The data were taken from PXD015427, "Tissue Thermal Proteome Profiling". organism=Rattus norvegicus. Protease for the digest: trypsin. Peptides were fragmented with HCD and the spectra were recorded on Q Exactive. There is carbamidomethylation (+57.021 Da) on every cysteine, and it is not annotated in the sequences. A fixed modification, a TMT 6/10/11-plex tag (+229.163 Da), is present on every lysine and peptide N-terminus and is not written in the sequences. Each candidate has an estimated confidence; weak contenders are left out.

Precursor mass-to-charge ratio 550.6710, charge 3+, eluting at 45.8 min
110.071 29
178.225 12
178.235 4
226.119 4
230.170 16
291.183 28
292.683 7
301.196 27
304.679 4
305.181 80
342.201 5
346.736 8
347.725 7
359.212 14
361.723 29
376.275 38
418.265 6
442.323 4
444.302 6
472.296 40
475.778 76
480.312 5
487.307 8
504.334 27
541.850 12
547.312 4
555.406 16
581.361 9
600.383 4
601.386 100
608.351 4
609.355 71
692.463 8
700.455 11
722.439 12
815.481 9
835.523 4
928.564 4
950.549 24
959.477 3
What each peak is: y3 at 601.39, b3++ at 305.18, b6++ at 475.78, b3 at 609.36, b2 at 472.30, y1 at 376.28, imm(H) at 110.07, b4++ at 361.72, y2 at 504.33, y3++ at 301.20, b6 at 950.55, whole tag at 230.17, b1 at 359.21, b4 at 722.44, y4 at 700.46, y5 at 815.48, a3 at 581.36, y2-NH3 at 487.31, y3-NH3++ at 292.68, b5++ at 418.27, a2 at 444.30, internal LLD at 342.20, internal PQ at 226.12, b5 at 835.52, y6 at 928.56
Match: EIHLLDVPQK
Confidence: 99%
Elemental formula: C70[13C]8H130N16[15N]2O20
Calculated monoisotopic mass: 1648.9918 Da
Intensity explained: 84%
Backbone bonds with an ion: 9 of 9
Observed mass: 1648.991 Da